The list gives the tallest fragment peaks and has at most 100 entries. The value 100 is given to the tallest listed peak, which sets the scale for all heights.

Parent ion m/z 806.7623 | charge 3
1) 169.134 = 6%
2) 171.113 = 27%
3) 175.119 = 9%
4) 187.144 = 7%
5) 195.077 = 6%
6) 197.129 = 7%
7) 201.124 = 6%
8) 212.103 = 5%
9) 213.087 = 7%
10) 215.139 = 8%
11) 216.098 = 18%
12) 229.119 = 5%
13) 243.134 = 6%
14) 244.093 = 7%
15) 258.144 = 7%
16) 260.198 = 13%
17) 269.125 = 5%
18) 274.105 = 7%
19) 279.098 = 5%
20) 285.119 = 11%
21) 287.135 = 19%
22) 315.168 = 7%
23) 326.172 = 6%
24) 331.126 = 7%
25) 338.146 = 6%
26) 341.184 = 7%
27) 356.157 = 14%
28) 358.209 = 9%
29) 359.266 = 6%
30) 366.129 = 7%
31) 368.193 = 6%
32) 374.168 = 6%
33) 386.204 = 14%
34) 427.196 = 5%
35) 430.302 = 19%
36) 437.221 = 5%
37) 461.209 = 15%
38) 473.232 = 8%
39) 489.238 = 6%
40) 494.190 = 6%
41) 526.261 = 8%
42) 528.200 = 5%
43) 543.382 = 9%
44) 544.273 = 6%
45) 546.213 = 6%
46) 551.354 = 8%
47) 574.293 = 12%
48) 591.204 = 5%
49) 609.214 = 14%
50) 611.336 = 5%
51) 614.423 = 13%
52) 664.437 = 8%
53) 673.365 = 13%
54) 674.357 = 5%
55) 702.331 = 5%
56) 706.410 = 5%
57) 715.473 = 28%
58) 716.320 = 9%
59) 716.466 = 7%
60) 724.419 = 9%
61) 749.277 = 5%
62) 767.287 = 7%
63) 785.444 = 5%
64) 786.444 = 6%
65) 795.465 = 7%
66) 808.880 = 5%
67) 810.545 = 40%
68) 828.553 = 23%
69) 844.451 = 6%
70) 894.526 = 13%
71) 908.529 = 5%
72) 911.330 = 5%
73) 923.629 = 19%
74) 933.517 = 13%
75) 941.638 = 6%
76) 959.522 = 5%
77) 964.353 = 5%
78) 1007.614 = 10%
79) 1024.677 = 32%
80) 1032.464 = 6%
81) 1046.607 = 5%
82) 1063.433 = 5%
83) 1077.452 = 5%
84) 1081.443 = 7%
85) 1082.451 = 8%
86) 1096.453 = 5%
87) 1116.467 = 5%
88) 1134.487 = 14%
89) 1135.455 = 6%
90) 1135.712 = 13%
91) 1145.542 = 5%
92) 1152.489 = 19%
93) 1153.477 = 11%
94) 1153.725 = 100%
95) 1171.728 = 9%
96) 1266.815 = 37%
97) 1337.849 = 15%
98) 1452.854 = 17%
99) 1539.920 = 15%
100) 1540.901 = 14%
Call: LDTSVWSNEIVQLFIVLGNDR (prob. 0.90)
Mods: none
Chemical formula: C109H172N28O34
Theoretical neutral mass: 2417.2591 Da
Mass error: +2.5 ppm
Bonds covered: 10 of 20
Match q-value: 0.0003
Protein: Arf-GAP with Rho-GAP domain, ANK repeat and PH domain-containing protein 3 (ARAP3, Q8WWN8)
Position in protein: 546-566
Neutral mass: 2417.265 Da
Stretches of unproven order: L1-D2, T3-E9, V11-Q12, G18-D20
Annotated peaks: 175.119 = y1, 201.124 = a2, 229.119 = b2, 461.209 = y4, 574.293 = y5, 673.365 = y6, 786.444 = y7, 933.517 = y8, 1032.464 = b9, 1046.607 = y9, 1145.542 = b10

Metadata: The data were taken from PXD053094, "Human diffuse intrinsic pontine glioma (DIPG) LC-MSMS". Sample origin: Homo sapiens. Experimental condition: material: anti-Flag immunoprecipitate from whole-cell lysate; extract: Flag affinity pull-down, SDS-PAGE gel bands. Proteins were proteolysed with trypsin. Instrument used: Q Exactive HF. Fragmentation used: HCD.